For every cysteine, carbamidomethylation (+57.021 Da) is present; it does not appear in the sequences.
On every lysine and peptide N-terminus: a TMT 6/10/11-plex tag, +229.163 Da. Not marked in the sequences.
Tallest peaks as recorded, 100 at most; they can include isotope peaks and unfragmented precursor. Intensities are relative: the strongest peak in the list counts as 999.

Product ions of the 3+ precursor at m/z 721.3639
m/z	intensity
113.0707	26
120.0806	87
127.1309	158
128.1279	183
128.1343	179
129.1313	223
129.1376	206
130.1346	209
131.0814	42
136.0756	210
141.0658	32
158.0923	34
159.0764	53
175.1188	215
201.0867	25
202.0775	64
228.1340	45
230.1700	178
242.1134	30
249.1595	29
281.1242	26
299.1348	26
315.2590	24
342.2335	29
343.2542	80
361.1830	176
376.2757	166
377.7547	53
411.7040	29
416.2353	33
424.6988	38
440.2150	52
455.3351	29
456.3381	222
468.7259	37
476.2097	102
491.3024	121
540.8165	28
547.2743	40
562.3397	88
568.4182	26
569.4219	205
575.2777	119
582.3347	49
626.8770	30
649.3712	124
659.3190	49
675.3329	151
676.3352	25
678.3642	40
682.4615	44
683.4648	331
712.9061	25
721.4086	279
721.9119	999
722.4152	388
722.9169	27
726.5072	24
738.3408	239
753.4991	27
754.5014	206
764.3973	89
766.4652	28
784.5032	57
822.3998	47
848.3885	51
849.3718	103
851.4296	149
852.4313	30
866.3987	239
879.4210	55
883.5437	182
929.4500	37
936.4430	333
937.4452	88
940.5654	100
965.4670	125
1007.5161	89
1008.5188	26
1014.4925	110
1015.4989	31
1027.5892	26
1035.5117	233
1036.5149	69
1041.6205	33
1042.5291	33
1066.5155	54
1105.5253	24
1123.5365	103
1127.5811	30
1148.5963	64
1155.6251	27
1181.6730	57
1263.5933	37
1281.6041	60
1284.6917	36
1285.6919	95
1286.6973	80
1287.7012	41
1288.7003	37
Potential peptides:
- GEMQFGGVIYSDSADK 99%
PTMs: only the fixed ones | Molecular formula: C89[13C]8H150N20[15N]2O31S | Backbone bonds with an ion: 14 of 15 | Observed mass: 2161.070 Da
Peak assignments: 376.2757 = y1 | 491.3024 = y2 | 562.3397 = y3 | 649.3712 = y4 | 764.3973 = y5 | 851.4296 = y6 | 1014.4925 = y7 | 1127.5811 = y8 | 416.2353 = b2 | 547.2743 = b3 | 675.3329 = b4 | 822.3998 = b5 | 879.4210 = b6 | 936.4430 = b7 | 1035.5117 = b8 | 1148.5963 = b9 | 929.4500 = y15-H2O^2 | 1007.5161 = a8 | 120.0806 = imm(F) | 136.0756 = imm(Y) | 230.1700 = intact tag | 127.1309 = reporter | 128.1279 = reporter | 128.1343 = reporter | 129.1313 = reporter | 129.1376 = reporter | 130.1346 = reporter | 676.3352 = b4 M+1 | 852.4313 = y6 M+1 | 937.4452 = b7 M+1 | 1008.5188 = a8 M+1 | 1015.4989 = y7 M+1 | 1036.5149 = b8 M+1

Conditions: The sample material stems from Chryseobacterium sp. P567. Conditions of this sample: strain: WX1; material: cells; time: 24 h; medium: doxycycline degradation medium. Enzymatic digestion was performed using trypsin. Run on Orbitrap Exploris 480, fragmented with HCD.